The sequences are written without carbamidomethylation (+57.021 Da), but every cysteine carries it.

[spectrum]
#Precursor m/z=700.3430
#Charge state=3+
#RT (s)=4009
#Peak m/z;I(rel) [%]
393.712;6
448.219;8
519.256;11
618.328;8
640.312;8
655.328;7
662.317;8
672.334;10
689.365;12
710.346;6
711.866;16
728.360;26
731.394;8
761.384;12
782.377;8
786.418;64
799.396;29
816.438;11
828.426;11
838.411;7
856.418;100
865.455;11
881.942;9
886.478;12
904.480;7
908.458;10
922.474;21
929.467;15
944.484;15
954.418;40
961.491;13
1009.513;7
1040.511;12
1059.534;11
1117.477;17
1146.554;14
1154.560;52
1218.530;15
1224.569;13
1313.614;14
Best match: VLREDDAGPSDSAPAVAWDK
ID confidence: 99%
Modified residues: none | Molecular formula: C90H139N25O33 | Calculated mass: 2097.9967 Da | Cleavages seen: 11 of 19 | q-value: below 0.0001 | Measured neutral mass: 2098.007 Da
Explained peaks: 393.712 is y7(2+) | 448.219 is y3 | 519.256 is y4 | 618.328 is y5 | 640.312 is int PAVAWD | 672.334 is y6-17 | 689.365 is y6 | 710.346 is b6-18 | 728.360 is b6 | 782.377 is b7-17 | 786.418 is y7 | 799.396 is b7 | 828.426 is a8 | 838.411 is b8-18 | 856.418 is b8 | 944.484 is y9 | 1040.511 is b10 | 1146.554 is y11 | 1313.614 is b13

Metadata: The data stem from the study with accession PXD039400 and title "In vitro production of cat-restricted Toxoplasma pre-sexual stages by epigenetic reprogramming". Organisms in this study: Homo sapiens and Toxoplasma gondii RH. The digest was prepared with trypsin. What were the spectra measured on? Q Exactive HF.